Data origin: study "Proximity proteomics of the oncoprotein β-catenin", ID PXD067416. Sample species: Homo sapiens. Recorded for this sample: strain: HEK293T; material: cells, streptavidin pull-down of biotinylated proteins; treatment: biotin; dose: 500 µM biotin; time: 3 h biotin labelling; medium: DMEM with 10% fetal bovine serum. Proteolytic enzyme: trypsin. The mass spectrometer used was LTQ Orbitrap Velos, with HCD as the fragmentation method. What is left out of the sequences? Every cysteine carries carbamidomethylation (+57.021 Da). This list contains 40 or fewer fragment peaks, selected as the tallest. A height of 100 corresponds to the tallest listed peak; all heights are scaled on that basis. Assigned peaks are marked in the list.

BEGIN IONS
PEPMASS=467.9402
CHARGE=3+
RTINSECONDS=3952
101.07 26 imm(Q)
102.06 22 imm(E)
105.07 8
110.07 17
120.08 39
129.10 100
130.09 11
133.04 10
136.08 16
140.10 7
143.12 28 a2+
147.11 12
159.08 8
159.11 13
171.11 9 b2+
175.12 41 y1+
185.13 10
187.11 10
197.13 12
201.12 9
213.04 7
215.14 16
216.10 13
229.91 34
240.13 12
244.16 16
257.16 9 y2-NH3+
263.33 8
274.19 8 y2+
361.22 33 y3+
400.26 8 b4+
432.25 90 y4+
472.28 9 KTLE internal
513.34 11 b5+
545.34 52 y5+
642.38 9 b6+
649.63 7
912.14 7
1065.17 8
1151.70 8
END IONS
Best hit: GLKTLESQLASVR - very high
Elemental formula: C60H108N18O20
Calculated mass: 1400.7987 Da
Error: +0.0 ppm
Intensity explained: 46%
Backbone bonds with an ion: 9 of 12
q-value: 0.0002
Protein: Coiled-coil and C2 domain-containing protein 1B (CC2D1B, Q5T0F9)
Species: Homo sapiens
Residues whose order the peaks leave open: G1-L2, K3-T4, S7-Q8